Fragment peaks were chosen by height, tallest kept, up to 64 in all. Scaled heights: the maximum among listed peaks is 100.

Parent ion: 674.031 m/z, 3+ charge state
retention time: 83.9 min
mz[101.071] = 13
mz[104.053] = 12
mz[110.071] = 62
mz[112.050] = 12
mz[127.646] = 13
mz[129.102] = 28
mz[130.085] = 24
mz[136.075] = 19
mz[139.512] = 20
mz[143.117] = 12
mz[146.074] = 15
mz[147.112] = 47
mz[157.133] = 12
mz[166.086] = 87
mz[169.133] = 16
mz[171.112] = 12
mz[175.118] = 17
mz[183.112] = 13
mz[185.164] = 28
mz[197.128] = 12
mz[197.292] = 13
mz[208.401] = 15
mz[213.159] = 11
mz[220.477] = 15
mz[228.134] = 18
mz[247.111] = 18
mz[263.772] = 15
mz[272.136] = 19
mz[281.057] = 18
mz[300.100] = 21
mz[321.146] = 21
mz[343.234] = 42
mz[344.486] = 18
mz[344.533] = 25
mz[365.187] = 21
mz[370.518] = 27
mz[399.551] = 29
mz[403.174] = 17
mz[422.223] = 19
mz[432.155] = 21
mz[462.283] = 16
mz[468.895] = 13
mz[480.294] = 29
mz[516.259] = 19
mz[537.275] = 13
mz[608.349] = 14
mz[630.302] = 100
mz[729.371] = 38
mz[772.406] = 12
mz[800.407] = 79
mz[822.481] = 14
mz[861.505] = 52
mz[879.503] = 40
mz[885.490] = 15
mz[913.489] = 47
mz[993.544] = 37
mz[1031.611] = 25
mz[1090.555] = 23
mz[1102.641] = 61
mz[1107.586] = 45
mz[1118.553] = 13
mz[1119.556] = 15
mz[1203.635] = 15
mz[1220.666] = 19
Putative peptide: RN(+0.98)MINVALNNGTLQHPVK
Match confidence: 99%
Modified residues: deamidation on N2; Molecular formula: C86H146N28O26S; Calculated monoisotopic mass: 2019.0684 Da; Explained intensity: 56%; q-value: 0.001; Order taken from the database: R1-N2, T12-L13, P16-V17
Peak labels:
| m/z | ion |
|---|---|
| 101.071 | imm(Q) |
| 104.053 | imm(M) |
| 110.071 | imm(H) |
| 129.102 | y1-H2O |
| 130.085 | y1-NH3 |
| 143.117 | int(VA-CO) |
| 147.112 | y1 |
| 169.133 | int(PV-CO) |
| 171.112 | int(VA) |
| 197.128 | int(PV) |
| 228.134 | int(IN) |
| 272.136 | b2 |
| 343.234 | y3 |
| 365.187 | b6++ |
| 403.174 | b3 |
| 462.283 | y4-H2O |
| 480.294 | y4 |
| 516.259 | b4 |
| 608.349 | y5 |
| 630.302 | b5 |
| 729.371 | b6 |
| 772.406 | a7 |
| 800.407 | b7 |
| 822.481 | y7 |
| 879.503 | y8 |
| 885.490 | a8 |
| 913.489 | b8 |
| 993.544 | y9 |
| 1090.555 | y10-NH3 |
| 1107.586 | y10 |
| 1203.635 | y11-NH3 |
| 1220.666 | y11 |

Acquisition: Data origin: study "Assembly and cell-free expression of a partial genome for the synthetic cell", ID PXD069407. Sample details: material: cell-free expression reaction (PURE system); time: 16 h at 37 °C; extract: tryptic digest. The protease here was trypsin. Instrument used: Q Exactive.